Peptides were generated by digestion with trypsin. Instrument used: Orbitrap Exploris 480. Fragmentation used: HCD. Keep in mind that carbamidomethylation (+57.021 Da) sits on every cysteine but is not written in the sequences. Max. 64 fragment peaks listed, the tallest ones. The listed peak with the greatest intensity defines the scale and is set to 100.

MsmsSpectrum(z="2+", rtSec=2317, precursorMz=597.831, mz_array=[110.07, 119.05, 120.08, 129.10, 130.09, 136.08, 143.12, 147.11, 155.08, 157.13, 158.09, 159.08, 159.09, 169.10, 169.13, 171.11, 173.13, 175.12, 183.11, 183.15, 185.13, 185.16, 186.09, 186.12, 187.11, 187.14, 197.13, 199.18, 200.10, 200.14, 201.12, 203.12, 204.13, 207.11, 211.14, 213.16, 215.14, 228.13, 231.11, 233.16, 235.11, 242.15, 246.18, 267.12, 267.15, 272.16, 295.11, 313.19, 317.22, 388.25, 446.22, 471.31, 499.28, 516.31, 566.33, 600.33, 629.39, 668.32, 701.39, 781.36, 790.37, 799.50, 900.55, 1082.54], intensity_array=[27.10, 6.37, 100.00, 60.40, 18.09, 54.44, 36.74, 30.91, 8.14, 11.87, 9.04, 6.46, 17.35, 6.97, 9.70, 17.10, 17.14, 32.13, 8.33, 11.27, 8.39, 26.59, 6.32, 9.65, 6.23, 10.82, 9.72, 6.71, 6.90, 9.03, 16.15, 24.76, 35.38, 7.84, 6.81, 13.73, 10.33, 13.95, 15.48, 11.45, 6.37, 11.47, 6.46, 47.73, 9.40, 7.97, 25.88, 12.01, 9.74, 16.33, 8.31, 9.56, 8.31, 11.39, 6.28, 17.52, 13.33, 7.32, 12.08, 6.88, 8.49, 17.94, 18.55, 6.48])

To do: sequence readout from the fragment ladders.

The precursor at m/z 597.831 with charge 2+ has a neutral mass of 1193.647 Da.

We read the y series from the C-terminus, starting from water plus a proton (19.018):
y1 147.11: +128.09 = K
y2 204.13: +57.02 = G
y3 317.22: +113.09 = L/I
y4 388.25: +71.03 = A
y5 516.31: +128.06 = Q
y6 629.39: +113.08 = L/I
y8 799.50: +170.11 = a gap (could be A + V, or G + L/I, in either order)
y9 900.55: +101.05 = T
How far from the last y ion to MH+? 294.10 = a gap (could be F + M(+15.99), or M + Y, in either order)

Putting the steps together: <gap 294.10>T<gap 170.11>LQALGK. This is not a full sequence. I and L are not distinguished.

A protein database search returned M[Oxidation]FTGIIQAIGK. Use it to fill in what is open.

294.10: M[Oxidation]F, 294.104 by calculation
170.11: GI, 170.106 by calculation
The whole peptide comes to 1193.648 Da, against 1193.647 measured.

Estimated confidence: high, 99%
Assigned peaks:
120.08 → imm F
129.10 → y1-18
267.12 → a2
204.13 → y2
147.11 → y1
295.11 → b2
900.55 → y9
130.09 → y1-17
799.50 → y8
388.25 → y4
231.11 → b2-64
629.39 → y6
313.19 → IQA internal
242.15 → AIG internal
516.31 → y5
317.22 → y3
186.12 → y2-18
499.28 → y5-17
272.16 → TGI internal
187.11 → y2-17